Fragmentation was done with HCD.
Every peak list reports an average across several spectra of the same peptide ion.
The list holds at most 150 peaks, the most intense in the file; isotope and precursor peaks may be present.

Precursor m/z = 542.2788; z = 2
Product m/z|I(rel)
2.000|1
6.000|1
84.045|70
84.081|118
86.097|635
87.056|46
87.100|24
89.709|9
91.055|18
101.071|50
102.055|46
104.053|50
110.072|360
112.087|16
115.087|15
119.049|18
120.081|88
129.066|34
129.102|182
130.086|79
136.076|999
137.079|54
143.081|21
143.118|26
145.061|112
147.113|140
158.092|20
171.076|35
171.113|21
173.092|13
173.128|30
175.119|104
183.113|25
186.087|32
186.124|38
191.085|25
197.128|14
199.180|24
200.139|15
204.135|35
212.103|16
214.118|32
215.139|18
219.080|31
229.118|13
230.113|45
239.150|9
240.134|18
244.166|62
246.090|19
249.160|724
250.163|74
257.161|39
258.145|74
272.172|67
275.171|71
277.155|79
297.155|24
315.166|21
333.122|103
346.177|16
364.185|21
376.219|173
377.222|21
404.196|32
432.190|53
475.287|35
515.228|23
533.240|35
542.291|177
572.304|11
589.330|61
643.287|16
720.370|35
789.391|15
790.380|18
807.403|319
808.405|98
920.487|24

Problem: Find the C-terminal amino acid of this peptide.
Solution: Residue: lysine (K).

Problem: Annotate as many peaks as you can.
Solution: y1+ +K 147.113 | y2+ +Q 275.171 | y3+ +T 376.219 | y4+ +V 475.287 | y5+ +N 589.330 | y6+ +M 720.370 | y7+ +S 807.403 | y8+ +I 920.487 | b2+ +YI 277.155 | b3+ +S 364.185 | y1-H2O+ 129.102 | y1-NH3+ 130.086 | y2-H2O+ 257.161 | y2-NH3+ 258.145 | y5-NH3+ 572.304 | y7-H2O+ 789.391 | y7-NH3+ 790.380 | b3-H2O+ 346.177 | a2+ 249.160 | internal-NV-CO 186.124 | internal-SM-CO 191.085 | internal-TQ-H2O 212.103 | internal-NV 214.118 | internal-SM 219.080 | internal-TQ 230.113 | internal-MN 246.090 | internal-NVT-H2O 297.155 | internal-NVT 315.166 | internal-SMN 333.122 | internal-SMNV 432.190 | imm(Q-NH3) 84.045 | imm(K-NH3) 84.081 | imm(L/I) 86.097 | imm(N) 87.056 | imm(Q) 101.071 | imm(M) 104.053 | imm(Y) 136.076 | imm(L/I) iso1 87.100 | imm(Y) iso1 137.079 | a2+ iso1 250.163 | y3+ iso1 377.222 | y7+ iso1 808.405

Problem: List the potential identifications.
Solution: YISMNVTQK
Posterior probability: 0.99